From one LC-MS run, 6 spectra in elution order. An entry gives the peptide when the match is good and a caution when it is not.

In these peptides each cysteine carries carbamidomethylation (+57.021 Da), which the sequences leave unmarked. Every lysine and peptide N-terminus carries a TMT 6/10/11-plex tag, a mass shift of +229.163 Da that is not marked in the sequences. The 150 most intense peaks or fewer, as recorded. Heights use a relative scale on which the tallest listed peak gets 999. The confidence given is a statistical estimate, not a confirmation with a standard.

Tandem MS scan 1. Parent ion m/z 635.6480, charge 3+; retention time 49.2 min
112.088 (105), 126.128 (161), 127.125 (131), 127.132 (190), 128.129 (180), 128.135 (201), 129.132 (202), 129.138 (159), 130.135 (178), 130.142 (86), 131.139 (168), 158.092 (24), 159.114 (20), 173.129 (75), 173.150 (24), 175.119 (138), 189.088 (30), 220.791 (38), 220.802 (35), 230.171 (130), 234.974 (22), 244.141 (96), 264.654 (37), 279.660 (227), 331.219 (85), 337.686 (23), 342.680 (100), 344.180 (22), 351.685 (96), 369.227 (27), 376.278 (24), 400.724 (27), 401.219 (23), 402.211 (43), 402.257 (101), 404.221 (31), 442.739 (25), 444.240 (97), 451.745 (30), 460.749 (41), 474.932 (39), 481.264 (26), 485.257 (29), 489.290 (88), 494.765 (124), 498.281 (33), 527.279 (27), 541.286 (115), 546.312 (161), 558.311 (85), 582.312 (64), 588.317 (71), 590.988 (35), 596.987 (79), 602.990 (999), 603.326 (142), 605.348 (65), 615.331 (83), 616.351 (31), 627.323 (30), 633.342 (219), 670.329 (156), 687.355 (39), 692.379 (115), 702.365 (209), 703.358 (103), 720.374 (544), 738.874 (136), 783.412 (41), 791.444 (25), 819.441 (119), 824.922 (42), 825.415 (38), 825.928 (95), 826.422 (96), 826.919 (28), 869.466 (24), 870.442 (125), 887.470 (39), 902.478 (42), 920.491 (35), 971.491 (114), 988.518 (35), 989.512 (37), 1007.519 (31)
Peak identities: 112.09 = Imm-R-NH3, 126.13 = reporter ion, 127.13 = reporter ion, 127.13 = reporter ion, 128.13 = reporter ion, 128.14 = reporter ion, 129.13 = reporter ion, 129.14 = reporter ion, 130.14 = reporter ion, 130.14 = reporter ion, 131.14 = reporter ion, 158.09 = y1-NH3, 175.12 = y1, 189.09 = int. TS, 230.17 = whole tag, 244.14 = y2-H3PO4, 279.66 = y5-H3PO4++, 331.22 = b1, 344.18 = y6-H3PO4++, 400.72 = y7-H3PO4++, 402.26 = b2, 444.24 = y8-H3PO4++, 489.29 = b3, 494.77 = y9-H3PO4++, 546.31 = b4, 558.31 = y5-H3PO4, 602.99 = prec-H3PO4+++, 603.33 = prec-H3PO4+++ 13C, 605.35 = a5, 615.33 = b5-H2O, 633.34 = b5, 687.36 = y6-H3PO4, 692.38 = a6, 702.37 = b6-H2O, 703.36 = y14-H3PO4++, 720.37 = b6, 738.87 = y15-H3PO4++, 791.44 = a7, 819.44 = b7, 887.47 = y8-H3PO4, 902.48 = b8-H2O, 920.49 = b8, 988.52 = y9-H3PO4, 989.51 = b9-H2O, 1007.52 = b9
Matches:
* TASGSSVTSLEGTRS(ph)R (moderate)
* TASGSSVTSLEGT(ph)RSR (very weak)

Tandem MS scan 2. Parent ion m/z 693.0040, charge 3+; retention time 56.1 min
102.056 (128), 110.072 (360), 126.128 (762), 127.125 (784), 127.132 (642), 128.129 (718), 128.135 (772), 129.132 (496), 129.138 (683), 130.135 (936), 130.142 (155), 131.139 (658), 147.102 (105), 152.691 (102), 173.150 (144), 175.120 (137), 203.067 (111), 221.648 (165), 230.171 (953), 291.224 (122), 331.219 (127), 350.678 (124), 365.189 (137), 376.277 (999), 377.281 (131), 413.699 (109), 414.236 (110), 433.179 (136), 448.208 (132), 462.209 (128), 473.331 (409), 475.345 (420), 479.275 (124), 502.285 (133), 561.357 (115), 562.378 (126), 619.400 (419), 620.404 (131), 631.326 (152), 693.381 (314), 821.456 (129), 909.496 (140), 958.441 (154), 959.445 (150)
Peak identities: 102.06 = Imm-E, 126.13 = reporter ion, 127.13 = reporter ion, 127.13 = reporter ion, 128.13 = reporter ion, 128.14 = reporter ion, 129.13 = reporter ion, 129.14 = reporter ion, 130.14 = reporter ion, 130.14 = reporter ion, 131.14 = reporter ion, 230.17 = whole tag, 331.22 = b1, 376.28 = y1, 377.28 = y1 13C, 475.35 = y2, 502.29 = b3, 562.38 = y3, 619.40 = y4, 620.40 = y4 13C, 631.33 = b4, 821.46 = y6, 958.44 = b8-H3PO4, 959.45 = b8-H3PO4 13C
Matches:
* TGNES(ph)GSNLSDSGSVK (moderate)
* TGNESGS(ph)NLSDSGSVK (very weak)
* TGNESGSNLS(ph)DSGSVK (very weak)

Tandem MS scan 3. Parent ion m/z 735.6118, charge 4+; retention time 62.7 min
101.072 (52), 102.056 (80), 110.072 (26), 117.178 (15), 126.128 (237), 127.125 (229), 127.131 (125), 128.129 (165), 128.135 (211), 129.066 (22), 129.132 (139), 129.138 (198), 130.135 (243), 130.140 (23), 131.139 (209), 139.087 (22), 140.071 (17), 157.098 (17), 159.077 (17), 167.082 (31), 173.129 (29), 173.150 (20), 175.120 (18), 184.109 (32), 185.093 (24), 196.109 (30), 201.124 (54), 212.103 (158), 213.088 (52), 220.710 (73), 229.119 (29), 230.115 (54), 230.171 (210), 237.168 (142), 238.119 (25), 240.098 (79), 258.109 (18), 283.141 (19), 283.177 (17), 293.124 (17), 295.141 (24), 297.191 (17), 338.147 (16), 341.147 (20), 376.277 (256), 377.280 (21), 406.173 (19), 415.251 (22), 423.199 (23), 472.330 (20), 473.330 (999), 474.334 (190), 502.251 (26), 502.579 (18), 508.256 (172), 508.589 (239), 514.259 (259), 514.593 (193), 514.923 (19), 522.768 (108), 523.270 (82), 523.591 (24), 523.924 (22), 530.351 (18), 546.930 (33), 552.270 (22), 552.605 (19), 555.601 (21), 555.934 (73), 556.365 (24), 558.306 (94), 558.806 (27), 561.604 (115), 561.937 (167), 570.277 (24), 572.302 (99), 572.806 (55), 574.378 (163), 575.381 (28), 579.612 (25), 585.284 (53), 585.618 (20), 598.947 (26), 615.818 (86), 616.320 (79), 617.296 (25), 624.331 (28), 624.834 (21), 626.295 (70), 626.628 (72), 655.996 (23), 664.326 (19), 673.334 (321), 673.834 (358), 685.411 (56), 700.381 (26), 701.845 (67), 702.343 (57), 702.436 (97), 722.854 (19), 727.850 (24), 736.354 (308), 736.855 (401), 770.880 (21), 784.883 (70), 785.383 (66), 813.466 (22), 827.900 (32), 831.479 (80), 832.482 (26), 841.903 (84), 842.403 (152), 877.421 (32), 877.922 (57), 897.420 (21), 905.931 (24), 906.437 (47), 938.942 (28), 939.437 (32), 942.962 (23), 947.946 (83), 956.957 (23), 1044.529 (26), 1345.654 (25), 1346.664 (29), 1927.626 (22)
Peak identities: 101.07 = Imm-Q, 102.06 = Imm-E, 126.13 = reporter ion, 127.13 = reporter ion, 127.13 = reporter ion, 128.13 = reporter ion, 128.14 = reporter ion, 129.07 = int. AG, 129.13 = reporter ion, 129.14 = reporter ion, 130.14 = reporter ion, 130.14 = reporter ion, 131.14 = reporter ion, 159.08 = int. GT, 173.13 = int. TV-CO, 184.11 = int. PN-CO, 201.12 = int. TV, 212.10 = int. PN, 229.12 = int. VE, 230.12 = int. QT, 230.17 = whole tag, 237.17 = y2++, 240.10 = int. EQ-H2O, 258.11 = int. EQ, 283.14 = int. PNA, 376.28 = y1, 377.28 = y1 13C, 415.25 = b2, 473.33 = y2, 474.33 = y2 13C, 514.26 = b7-NH3++, 522.77 = b7++, 523.27 = b7++ 13C, 556.37 = y3-H2O, 572.30 = b8++, 572.81 = b8++ 13C, 574.38 = y3, 575.38 = y3 13C, 615.82 = b9++, 616.32 = b9++ 13C, 664.33 = b10-H2O++, 673.33 = b10++, 673.83 = b10++ 13C, 685.41 = y4-NH3, 701.85 = b11++, 702.34 = b11++ 13C, 702.44 = y4, 784.88 = b13-H3PO4++, 785.38 = b13-H3PO4++ 13C, 813.47 = y5-H2O, 831.48 = y5, 832.48 = y5 13C, 841.90 = b14-H3PO4++, 842.40 = y21+++, 877.42 = b15-H3PO4++, 877.92 = b15-H3PO4++ 13C, 905.93 = b16-H3PO4++, 906.44 = b16-H3PO4++ 13C, 1044.53 = b7, 1345.65 = b10, 1346.66 = b10 13C
Matches:
* ANRTEENVSDGS(ph)PNAGTVEQTPK (very strong)
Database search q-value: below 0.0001
Order not fixed by the main ion series: A1-N2, R3-N7, S12-V18

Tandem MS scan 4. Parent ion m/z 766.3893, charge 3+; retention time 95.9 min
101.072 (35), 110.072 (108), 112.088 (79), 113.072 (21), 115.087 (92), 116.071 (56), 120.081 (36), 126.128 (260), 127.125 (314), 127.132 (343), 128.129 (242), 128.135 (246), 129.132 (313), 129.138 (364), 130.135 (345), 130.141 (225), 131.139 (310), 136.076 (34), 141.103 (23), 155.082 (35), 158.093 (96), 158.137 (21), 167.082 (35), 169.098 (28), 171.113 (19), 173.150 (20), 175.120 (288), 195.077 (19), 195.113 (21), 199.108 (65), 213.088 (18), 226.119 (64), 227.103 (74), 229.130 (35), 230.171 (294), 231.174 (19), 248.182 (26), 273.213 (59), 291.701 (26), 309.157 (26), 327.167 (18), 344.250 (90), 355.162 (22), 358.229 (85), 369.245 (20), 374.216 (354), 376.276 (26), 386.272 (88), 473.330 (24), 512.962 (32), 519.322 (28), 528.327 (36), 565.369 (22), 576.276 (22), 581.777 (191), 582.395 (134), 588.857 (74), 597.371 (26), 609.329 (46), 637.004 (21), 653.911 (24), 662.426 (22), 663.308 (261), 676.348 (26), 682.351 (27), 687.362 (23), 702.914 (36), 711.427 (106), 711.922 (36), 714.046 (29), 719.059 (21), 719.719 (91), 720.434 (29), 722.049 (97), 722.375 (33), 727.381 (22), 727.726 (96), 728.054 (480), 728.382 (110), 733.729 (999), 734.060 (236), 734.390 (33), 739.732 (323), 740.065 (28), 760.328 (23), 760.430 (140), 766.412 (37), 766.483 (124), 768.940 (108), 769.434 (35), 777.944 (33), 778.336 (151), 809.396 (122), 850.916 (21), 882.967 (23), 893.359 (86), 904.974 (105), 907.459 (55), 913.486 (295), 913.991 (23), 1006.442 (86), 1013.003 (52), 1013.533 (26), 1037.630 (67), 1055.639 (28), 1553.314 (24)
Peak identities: 101.07 = Imm-Q, 112.09 = Imm-R-NH3, 126.13 = reporter ion, 127.13 = reporter ion, 127.13 = reporter ion, 128.13 = reporter ion, 128.14 = reporter ion, 129.13 = reporter ion, 129.14 = reporter ion, 130.14 = reporter ion, 130.14 = reporter ion, 131.14 = reporter ion, 158.09 = y1-NH3, 171.11 = int. GL, 175.12 = y1, 229.13 = y2-NH3, 230.17 = whole tag, 231.17 = whole tag 13C, 291.70 = b3-H3PO4++, 374.22 = y3, 386.27 = b1, 519.32 = b8-H3PO4++, 576.28 = y5, 581.78 = y10++, 582.40 = b3-H3PO4, 597.37 = b9-H3PO4++, 653.91 = b10-H3PO4++, 663.31 = y6, 711.43 = b11-H3PO4++, 733.73 = prec-H3PO4+++, 734.06 = prec-H3PO4+++ 13C, 734.39 = prec-H3PO4+++ 13C2, 760.33 = y7-H2O, 768.94 = b12-H3PO4++, 778.34 = y7, 809.40 = y15++, 850.92 = y16-H3PO4++, 893.36 = y8, 907.46 = y17-H3PO4++, 913.49 = b15-H3PO4++, 913.99 = b15-H3PO4++ 13C, 1006.44 = y9, 1037.63 = b8-H3PO4
Matches:
* RLT(ph)GGLLDRLDDSSDQAR (very strong)
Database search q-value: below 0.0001
Order not fixed by the main ion series: L2-T3, G4-D8, S14-D15, Q16-A17

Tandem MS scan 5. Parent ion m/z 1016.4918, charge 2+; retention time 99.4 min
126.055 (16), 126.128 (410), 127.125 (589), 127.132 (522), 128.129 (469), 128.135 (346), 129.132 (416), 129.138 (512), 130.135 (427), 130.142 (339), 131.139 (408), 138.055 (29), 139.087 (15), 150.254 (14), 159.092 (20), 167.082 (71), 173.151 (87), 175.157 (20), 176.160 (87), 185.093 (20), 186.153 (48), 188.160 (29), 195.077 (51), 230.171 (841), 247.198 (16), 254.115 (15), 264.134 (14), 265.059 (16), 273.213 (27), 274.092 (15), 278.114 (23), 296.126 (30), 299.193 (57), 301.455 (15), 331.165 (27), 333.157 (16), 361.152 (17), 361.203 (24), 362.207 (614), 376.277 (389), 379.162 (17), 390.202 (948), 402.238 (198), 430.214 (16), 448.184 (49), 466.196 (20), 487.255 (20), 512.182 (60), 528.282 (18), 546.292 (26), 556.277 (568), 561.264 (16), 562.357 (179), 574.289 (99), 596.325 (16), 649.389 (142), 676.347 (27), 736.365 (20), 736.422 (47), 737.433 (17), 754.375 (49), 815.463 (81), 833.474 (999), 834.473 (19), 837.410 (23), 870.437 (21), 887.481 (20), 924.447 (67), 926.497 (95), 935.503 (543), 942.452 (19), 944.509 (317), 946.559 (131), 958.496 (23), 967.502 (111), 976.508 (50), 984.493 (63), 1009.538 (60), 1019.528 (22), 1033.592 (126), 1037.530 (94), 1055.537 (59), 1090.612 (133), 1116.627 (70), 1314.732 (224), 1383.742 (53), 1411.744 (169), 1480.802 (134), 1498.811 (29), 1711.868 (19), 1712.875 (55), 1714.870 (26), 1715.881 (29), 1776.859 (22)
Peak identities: 126.13 = reporter ion, 127.13 = reporter ion, 127.13 = reporter ion, 128.13 = reporter ion, 128.14 = reporter ion, 129.13 = reporter ion, 129.14 = reporter ion, 130.14 = reporter ion, 130.14 = reporter ion, 131.14 = reporter ion, 159.09 = Imm-W, 167.08 = int. PS-H2O, 185.09 = int. PS, 230.17 = whole tag, 361.15 = int. SSW, 362.21 = a1, 376.28 = y1, 390.20 = b1, 487.26 = b2, 546.29 = a3, 556.28 = b3-H2O, 562.36 = y2, 574.29 = b3, 649.39 = y3, 736.42 = y4, 754.38 = b5-H3PO4, 815.46 = y5-H2O, 833.47 = y5, 834.47 = y5 13C, 946.56 = y6, 967.50 = prec-H3PO4++, 984.49 = prec-CH4SO++, 1033.59 = y7, 1116.63 = y8-CH4SO
Matches:
* CPSPT(ph)M(ox)SLPSSWK (weak)
* CPS(ph)PTM(ox)SLPSSWK (weak)

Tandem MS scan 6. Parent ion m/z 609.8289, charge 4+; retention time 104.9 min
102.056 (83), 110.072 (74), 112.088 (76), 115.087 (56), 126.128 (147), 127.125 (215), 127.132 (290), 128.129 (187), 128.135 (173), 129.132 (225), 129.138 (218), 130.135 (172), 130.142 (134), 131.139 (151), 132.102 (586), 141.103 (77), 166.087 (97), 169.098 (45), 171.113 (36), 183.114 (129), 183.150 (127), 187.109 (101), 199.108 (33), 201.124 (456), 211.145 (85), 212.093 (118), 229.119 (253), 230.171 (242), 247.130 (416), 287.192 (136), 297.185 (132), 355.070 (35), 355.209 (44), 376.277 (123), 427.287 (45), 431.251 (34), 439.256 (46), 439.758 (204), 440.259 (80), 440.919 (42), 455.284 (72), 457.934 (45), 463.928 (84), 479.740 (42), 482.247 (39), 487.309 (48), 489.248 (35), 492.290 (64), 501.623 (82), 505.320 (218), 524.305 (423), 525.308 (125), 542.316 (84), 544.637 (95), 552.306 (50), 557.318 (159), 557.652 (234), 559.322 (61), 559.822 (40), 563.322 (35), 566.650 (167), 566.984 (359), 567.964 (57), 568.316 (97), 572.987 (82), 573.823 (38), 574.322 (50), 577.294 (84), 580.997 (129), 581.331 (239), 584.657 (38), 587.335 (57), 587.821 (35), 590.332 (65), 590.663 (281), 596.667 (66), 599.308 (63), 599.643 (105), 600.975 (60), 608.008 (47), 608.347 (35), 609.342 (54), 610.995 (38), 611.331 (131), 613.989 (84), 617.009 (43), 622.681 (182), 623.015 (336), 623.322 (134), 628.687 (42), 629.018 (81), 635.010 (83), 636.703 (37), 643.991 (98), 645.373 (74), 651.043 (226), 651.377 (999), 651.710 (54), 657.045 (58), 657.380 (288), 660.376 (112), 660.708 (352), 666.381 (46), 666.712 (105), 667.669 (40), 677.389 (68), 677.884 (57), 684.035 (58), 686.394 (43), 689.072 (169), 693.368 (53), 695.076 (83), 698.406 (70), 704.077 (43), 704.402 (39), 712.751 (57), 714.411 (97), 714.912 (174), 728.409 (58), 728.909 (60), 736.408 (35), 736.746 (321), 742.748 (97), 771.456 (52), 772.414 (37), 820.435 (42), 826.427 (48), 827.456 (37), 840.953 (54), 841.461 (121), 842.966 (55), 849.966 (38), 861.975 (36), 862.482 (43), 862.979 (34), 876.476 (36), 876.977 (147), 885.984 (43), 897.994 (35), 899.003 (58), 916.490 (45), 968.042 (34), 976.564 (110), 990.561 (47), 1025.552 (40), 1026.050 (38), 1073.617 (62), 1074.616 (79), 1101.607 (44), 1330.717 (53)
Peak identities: 102.06 = Imm-E, 112.09 = Imm-R-NH3, 126.13 = reporter ion, 127.13 = reporter ion, 127.13 = reporter ion, 128.13 = reporter ion, 128.14 = reporter ion, 129.13 = reporter ion, 129.14 = reporter ion, 130.14 = reporter ion, 130.14 = reporter ion, 131.14 = reporter ion, 132.10 = y1, 229.12 = y2-H2O, 230.17 = whole tag, 247.13 = y2, 287.19 = b1, 427.29 = a3, 439.76 = b7-H3PO4++, 440.26 = b7-H3PO4++ 13C, 455.28 = b3, 479.74 = b7-H2O++, 524.31 = b4-H3PO4, 525.31 = b4-H3PO4 13C, 559.32 = b10-H3PO4++, 559.82 = b10-H3PO4++ 13C, 599.31 = b15+++, 599.64 = b15+++ 13C, 899.00 = y17-H2O++
Matches:
* GPAS(ph)PTRPAAPRPTEAPLLDL (weak)
* GPASPT(ph)RPAAPRPTEAPLLDL (weak)

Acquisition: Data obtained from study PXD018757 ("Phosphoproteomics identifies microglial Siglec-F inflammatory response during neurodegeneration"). Derived from Mus musculus. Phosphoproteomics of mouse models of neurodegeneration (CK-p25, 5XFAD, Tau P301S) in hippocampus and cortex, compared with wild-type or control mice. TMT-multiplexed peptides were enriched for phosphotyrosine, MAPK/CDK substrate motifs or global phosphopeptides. Experimental condition: method: TMT labelled, phosphopeptide enrichment, LC-MS/MS. Peptides were generated by digestion with trypsin. Fragmentation was done with HCD.